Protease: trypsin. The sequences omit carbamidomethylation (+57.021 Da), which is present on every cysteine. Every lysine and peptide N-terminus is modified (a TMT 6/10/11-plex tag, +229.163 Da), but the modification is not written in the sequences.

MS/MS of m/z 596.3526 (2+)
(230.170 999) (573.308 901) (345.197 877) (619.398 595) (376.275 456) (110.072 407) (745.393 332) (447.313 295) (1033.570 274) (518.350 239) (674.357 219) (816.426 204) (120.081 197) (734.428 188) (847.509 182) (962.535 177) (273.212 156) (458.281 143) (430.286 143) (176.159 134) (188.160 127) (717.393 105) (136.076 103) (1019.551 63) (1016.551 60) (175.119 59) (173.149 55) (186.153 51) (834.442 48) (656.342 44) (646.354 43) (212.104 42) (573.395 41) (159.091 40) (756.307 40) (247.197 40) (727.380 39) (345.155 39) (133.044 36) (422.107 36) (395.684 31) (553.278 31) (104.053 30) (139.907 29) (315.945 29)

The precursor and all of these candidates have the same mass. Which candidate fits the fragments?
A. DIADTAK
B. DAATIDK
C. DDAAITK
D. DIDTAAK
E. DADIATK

Candidate D. Totals of matched b and y ions: 8 for A, 4 for B, 4 for C, 12 for D and 4 for E.

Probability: 99%
Fragment matches:
| m/z | ion |
|---|---|
| 230.170 | tag ion |
| 345.197 | b1 |
| 376.275 | y1 |
| 430.286 | a2 |
| 447.313 | y2 |
| 458.281 | b2 |
| 518.350 | y3 |
| 573.308 | b3 |
| 619.398 | y4 |
| 656.342 | b4-H2O |
| 674.357 | b4 |
| 717.393 | y5-NH3 |
| 727.380 | b5-H2O |
| 734.428 | y5 |
| 745.393 | b5 |
| 816.426 | b6 |
| 847.509 | y6 |